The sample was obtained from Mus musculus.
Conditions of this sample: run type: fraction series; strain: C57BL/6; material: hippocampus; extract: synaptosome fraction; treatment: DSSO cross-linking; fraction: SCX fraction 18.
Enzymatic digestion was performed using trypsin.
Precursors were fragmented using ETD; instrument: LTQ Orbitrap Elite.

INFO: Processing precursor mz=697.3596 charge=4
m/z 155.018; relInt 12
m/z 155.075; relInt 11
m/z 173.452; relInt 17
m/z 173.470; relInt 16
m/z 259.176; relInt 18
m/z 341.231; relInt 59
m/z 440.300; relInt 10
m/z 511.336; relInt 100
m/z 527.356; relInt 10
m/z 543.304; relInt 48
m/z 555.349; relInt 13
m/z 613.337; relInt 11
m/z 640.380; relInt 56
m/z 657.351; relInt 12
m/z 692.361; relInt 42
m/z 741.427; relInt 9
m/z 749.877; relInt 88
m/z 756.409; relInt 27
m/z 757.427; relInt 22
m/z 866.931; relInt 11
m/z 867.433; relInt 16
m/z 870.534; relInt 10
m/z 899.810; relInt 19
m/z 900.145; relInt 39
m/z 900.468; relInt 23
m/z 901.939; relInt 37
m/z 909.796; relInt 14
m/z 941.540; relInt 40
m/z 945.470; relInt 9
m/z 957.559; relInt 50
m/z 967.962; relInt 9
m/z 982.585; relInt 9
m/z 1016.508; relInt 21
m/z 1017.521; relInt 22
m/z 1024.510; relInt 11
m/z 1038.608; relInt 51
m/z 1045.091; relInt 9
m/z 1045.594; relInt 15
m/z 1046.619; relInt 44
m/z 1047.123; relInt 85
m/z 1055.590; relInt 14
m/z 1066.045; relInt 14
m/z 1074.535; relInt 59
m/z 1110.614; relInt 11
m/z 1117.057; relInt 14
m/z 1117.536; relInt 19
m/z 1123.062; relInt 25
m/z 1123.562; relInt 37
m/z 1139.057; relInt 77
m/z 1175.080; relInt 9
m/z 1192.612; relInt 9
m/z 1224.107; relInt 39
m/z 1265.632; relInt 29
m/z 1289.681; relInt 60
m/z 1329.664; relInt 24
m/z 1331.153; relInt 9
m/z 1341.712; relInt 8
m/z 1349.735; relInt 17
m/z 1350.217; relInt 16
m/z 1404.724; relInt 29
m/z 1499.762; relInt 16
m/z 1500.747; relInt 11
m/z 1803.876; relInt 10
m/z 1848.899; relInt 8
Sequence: IQFHNVKPEC(+57.02)LDAYNSLTEAVLPK (near certain, 99%)
Precursor mass error: -0.6 ppm; Matched intensity: 59%; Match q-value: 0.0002; Protein match: Protein NipSnap homolog 1 (Nipsnap1, O55125); Position in protein: 74-97; Protein's organism: Mus musculus; Neutral mass: 2785.409 Da
Assigned peaks:
259.176  c2+
341.231  z3+
440.300  z4+
511.336  z5+
527.356  y5+
543.304  c4+
640.380  z6+
657.351  c5+
692.361  c11++
741.427  z7+
749.877  c12++
756.409  c6+
866.931  c14++
867.433  c14++ isotope
870.534  y8+
941.540  z9+
957.559  y9+
1016.508  z18++
1055.590  z10+
1066.045  z19++
1074.535  c18++
1110.614  c9+
1123.062  z20++
1123.562  z20++ isotope
1139.057  c19++
1224.107  c21++
1289.681  z12+
1404.724  z13+